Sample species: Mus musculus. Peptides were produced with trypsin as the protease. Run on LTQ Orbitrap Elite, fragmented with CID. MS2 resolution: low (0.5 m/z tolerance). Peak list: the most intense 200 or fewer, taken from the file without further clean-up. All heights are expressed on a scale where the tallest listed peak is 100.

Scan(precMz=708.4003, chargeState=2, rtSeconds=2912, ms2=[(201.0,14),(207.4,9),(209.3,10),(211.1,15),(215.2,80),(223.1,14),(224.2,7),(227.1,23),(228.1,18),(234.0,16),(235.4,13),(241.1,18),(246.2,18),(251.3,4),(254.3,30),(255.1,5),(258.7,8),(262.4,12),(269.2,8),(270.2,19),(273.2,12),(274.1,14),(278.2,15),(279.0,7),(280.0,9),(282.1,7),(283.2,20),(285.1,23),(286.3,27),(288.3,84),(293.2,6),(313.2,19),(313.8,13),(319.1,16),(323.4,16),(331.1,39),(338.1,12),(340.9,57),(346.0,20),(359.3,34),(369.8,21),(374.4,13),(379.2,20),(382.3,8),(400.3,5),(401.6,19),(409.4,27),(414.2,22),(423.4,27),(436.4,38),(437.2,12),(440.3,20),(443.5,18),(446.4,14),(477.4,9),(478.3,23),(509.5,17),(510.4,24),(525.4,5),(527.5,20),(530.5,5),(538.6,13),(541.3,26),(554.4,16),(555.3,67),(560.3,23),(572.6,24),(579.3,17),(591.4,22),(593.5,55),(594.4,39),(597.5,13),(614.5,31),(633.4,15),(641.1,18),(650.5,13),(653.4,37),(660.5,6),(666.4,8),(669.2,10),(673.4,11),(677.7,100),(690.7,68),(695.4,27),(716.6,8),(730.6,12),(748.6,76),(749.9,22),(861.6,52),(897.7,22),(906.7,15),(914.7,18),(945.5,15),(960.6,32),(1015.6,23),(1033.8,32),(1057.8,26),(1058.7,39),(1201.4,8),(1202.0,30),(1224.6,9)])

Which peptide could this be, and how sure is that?
ITSGPVIAM(+15.99)EILR
Certainty: 0.99
Next best: nothing close

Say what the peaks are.
215.2 (b2), 288.3 (y2), 359.3 (b4), 401.6 (y3), 530.5 (y4), 555.3 (b6), 650.5 (b7-H2O), 660.5 (y5-NH3), 677.7 (y5), 748.6 (y6), 861.6 (y7), 960.6 (y8), 1015.6 (b10), 1057.8 (y9), 1202.0 (y11)

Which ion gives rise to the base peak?
You are looking at y5 at m/z 677.7, which corresponds to the last 5 residues (MEILR), charge 1+.